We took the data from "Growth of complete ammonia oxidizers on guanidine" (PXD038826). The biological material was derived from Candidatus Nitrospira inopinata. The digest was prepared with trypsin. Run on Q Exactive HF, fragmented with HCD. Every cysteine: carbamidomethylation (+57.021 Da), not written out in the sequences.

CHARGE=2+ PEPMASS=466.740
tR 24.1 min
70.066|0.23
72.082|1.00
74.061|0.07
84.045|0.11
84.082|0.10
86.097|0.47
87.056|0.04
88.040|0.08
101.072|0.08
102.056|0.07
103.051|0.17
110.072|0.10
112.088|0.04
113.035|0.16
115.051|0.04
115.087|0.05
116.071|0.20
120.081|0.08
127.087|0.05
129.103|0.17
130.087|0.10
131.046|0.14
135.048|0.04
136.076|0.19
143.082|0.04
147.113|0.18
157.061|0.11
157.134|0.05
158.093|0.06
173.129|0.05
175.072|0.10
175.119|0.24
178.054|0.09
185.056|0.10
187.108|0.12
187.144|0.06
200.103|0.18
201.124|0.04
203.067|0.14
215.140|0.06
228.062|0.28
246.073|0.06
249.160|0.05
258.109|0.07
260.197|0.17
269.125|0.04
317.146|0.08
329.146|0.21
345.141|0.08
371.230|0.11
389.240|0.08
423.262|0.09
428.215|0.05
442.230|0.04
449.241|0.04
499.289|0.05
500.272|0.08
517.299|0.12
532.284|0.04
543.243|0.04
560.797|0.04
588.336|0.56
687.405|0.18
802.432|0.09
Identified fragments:
* 147.113 = y(1) +K
* 260.197 = y(2) +I
* 389.240 = y(3) +E
* 517.299 = y(4) +Q
* 588.336 = y(5) +A
* 687.405 = y(6) +V
* 802.432 = y(7) +D
* 131.046 = b(1) +(carb)-S
* 246.073 = b(2) +D
* 345.141 = b(3) +V
* 129.103 = y(1)-H2O
* 130.087 = y(1)-NH3
* 371.230 = y(3)-H2O
* 499.289 = y(4)-H2O
* 500.272 = y(4)-NH3
* 228.062 = b(2)-H2O
* 103.051 = a(1)
* 317.146 = a(3)
* 200.103 = int AQ
* 258.109 = int QE
* 329.146 = int AQE
* 428.215 = int VAQE
* 442.230 = int AQEI
* 72.082 = immonium V
* 84.045 = immonium E-H2O
* 84.082 = immonium K-NH3
* 86.097 = immonium L/I
* 88.040 = immonium D
* 101.072 = immonium Q
* 102.056 = immonium E
Shortlist: {"(carb)-SDVAQEIK": "strong, 90%"}
Mods: carbamylation on the N-terminus; Monoisotopic mass: 931.4611 Da; Bond coverage: 7 of 7; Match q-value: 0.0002; Protein match: Peroxiredoxin (NITINOP_0519, A0A0S4KMA8); Species: Candidatus Nitrospira; Observed mass: 931.465 Da